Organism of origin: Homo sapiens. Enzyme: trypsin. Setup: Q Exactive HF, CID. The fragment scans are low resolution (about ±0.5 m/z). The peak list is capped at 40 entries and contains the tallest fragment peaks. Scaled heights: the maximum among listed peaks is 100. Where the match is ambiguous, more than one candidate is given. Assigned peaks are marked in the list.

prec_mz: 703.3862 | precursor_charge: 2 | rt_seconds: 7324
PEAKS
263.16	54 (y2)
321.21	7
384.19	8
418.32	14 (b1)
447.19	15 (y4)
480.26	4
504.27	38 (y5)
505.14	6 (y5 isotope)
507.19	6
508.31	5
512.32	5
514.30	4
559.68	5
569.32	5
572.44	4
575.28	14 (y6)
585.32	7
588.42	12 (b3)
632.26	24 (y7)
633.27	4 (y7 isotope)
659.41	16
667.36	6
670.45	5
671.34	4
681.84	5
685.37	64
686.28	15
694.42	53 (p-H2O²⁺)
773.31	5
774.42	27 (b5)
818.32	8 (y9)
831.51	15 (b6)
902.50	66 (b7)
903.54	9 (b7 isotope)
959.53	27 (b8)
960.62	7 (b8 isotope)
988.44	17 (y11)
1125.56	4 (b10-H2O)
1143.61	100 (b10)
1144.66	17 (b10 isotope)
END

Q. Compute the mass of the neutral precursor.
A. 1404.758 Da, calculated as (m/z − 1.00728) × 2.

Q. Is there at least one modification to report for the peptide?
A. Yes; a TMTpro tag on the N-terminus.

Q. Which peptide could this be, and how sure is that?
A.
1. [TMTpro]-IGLGEGAGPSPF	firm, 99%

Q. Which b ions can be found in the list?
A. b1, b3, b5, b6, b7, b8 and b10.

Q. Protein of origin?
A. Zinc finger protein 629 (ZNF629, Q9UEG4), residues 697 to 708.